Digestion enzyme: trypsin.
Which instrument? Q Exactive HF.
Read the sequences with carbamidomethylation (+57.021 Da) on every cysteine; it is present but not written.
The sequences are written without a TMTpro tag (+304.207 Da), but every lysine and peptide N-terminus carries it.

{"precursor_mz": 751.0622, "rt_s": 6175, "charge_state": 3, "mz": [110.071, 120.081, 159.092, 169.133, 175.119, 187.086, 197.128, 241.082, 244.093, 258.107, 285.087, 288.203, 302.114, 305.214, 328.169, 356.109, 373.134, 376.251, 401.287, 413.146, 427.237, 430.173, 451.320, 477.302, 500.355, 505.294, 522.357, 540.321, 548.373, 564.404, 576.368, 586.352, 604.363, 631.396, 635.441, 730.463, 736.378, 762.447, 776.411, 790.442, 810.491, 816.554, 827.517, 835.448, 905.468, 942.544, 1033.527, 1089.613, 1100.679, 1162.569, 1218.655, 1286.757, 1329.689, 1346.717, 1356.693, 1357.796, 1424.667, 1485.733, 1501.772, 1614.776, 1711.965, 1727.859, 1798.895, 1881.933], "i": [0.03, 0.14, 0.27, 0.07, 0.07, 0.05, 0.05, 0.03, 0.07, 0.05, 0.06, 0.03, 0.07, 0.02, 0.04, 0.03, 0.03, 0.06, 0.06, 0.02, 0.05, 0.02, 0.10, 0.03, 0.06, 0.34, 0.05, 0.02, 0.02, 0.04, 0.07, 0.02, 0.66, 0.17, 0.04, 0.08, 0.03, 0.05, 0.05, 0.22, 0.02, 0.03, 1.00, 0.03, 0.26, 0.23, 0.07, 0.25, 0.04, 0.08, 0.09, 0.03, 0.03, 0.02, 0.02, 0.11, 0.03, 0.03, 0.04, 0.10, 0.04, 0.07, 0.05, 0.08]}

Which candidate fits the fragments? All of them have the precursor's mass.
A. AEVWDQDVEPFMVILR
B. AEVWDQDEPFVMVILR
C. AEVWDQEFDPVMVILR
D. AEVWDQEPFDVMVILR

C

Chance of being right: 0.99
Peak assignments: 120.081 -> imm. F, 159.092 -> imm. W, 169.133 -> int. PV-CO, 175.119 -> y1, 197.128 -> int. PV, 244.093 -> int. DQ, 258.107 -> int. QE, 288.203 -> y2, 302.114 -> int. WD, 305.214 -> cleaved tag, 328.169 -> int. PVM, 373.134 -> int. DQE, 376.251 -> b1, 401.287 -> y3, 427.237 -> int. PVMV, 430.173 -> int. WDQ, 477.302 -> a2, 500.355 -> y4, 505.294 -> b2, 540.321 -> int. PVMVI, 576.368 -> a3, 586.352 -> b3-H2O, 604.363 -> b3, 631.396 -> y5, 730.463 -> y6, 762.447 -> a4, 790.442 -> b4, 810.491 -> y7-NH3, 827.517 -> y7, 905.468 -> b5, 942.544 -> y8, 1033.527 -> b6, 1089.613 -> y9, 1162.569 -> b7, 1218.655 -> y10, 1329.689 -> y11-NH3, 1346.717 -> y11, 1424.667 -> b9